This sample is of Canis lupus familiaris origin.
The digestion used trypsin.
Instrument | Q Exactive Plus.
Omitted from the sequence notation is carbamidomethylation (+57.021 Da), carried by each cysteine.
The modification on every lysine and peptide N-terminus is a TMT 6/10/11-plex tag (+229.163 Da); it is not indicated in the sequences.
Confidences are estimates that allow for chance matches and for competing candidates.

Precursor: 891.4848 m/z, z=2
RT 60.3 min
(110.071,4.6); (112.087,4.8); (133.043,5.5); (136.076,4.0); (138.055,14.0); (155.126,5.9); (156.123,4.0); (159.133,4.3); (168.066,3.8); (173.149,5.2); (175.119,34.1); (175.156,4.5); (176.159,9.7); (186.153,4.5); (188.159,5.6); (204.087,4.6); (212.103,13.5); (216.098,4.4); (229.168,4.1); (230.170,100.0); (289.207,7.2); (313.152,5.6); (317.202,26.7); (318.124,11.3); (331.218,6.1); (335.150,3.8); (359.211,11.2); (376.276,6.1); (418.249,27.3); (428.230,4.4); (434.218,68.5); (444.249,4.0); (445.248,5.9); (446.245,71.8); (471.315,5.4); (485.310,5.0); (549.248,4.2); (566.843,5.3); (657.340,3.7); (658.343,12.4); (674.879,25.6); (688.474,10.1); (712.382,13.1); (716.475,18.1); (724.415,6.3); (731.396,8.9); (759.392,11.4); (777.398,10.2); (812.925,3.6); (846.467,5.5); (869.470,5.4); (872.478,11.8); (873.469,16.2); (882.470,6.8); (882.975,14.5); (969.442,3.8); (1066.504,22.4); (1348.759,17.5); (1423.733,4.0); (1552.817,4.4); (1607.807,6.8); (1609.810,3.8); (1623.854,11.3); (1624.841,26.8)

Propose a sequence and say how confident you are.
{"EKPGVYTDVCR": 0.99}

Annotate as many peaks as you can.
immonium R-NH3: 112.087
immonium C(cam): 133.043
immonium Y: 136.076
y1: 175.119
cleaved tag: 230.170
y2-NH3: 318.124
a1: 331.218
y2: 335.150
b1: 359.211
y3: 434.218
b5 2+: 485.310
y4: 549.248
b6 2+: 566.843
b8 2+: 674.879
a2: 688.474
y10 2+: 712.382
b2: 716.475
b9 2+: 724.415
parent-H2O 2+: 882.470
parent-NH3 2+: 882.975
y8: 969.442
y9: 1066.504
b8: 1348.759

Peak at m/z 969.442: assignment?
The signal at m/z 969.442 is annotated y8: the last 8 residues (GVYTDVCR), charge 1+.

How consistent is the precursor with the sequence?
The error is +0.2 ppm relative to the theoretical m/z of 891.4847.